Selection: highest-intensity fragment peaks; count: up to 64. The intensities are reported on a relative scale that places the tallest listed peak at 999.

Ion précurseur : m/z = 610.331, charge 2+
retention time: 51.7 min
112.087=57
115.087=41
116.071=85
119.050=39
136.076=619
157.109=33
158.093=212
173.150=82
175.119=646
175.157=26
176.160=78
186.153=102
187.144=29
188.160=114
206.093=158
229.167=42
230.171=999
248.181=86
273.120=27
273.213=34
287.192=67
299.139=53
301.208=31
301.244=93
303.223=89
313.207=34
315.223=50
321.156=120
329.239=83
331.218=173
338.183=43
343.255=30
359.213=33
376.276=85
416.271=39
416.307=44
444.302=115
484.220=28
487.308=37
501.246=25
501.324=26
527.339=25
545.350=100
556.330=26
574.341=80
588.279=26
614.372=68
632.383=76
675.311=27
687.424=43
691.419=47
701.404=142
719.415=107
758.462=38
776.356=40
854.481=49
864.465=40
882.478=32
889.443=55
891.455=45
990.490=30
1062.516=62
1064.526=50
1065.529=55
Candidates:
- (+229.16)-TITSSYYR [favoured]
- (+229.16)-TLTSSYYR [outside chance]
Peak identities under the best match:
mz,ion
230.171,cleaved tag
175.119,y1
136.076,Y immonium
158.093,y1-NH3
331.218,b1
701.404,b5-H2O
321.156,y2-NH3
444.302,b2
719.415,b5
545.350,b3
303.223,a1
632.383,b4
614.372,b4-H2O
112.087,R-NH3 immonium
889.443,y7
854.481,a6
691.419,a5
416.307,a2
338.183,y2
776.356,y6
864.465,b6-H2O
157.109,y1-H2O
882.478,b6
484.220,y3-NH3
675.311,y5
588.279,y4
501.246,y3
527.339,b3-H2O

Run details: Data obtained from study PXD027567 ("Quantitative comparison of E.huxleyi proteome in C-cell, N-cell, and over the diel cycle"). The sample material stems from Emiliania huxleyi. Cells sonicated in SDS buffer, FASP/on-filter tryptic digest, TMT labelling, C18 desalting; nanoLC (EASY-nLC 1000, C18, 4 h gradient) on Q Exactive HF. Protein digestion was performed with trypsin. Data were collected with HCD fragmentation on Q Exactive HF.